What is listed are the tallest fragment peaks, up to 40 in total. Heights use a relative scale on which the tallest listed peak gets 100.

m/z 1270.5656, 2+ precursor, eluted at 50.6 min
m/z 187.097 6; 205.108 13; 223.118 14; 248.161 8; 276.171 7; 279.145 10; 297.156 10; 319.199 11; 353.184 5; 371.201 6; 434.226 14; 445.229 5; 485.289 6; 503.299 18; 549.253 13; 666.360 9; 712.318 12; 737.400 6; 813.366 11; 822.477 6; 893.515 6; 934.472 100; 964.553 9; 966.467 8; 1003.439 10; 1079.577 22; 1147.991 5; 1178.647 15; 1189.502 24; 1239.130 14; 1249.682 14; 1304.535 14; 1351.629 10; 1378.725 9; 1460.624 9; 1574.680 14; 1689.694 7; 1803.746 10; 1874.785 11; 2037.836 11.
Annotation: y2 248.16, y3 319.20, y4 434.23, y5 549.25, y6 712.32, y7 813.37, y8 1003.44, y10 1189.50, y11 1304.54, y13 1460.62, y15 1689.69, y16 1803.75, y17 1874.79, y18 2037.84, b4 503.30, b5 666.36, b6 737.40, b8 966.47, b12 1351.63, b4-H2O 485.29, internal FK 276.17
Suggested sequence: VFKQYANDNGVDGEW(kyn)TYDDATK, probability 0.90
Mods: oxidation to kynurenine on W15
Elemental formula: C111H158N28O41
Mass error: +1.1 ppm
Share of listed intensity explained: 45%
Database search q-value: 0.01
Observed mass: 2539.117 Da

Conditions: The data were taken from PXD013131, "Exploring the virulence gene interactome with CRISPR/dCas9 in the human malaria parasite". The sample was taken from Plasmodium falciparum 3D7. The study identifies proteins associated with var virulence gene regulatory elements in Plasmodium falciparum by targeting a tagged, catalytically inactive Cas9 to var promoters or introns, cross-linking, and immunoprecipitating chromatin for label-free proteomics. A non-targeted dCas9 strain served as background control, with replicate immunoprecipitations per strain. Conditions of this sample: strain: 3D7. Enzymatic digestion was performed using trypsin. Fragment spectra were generated by HCD and measured on Q Exactive HF-X.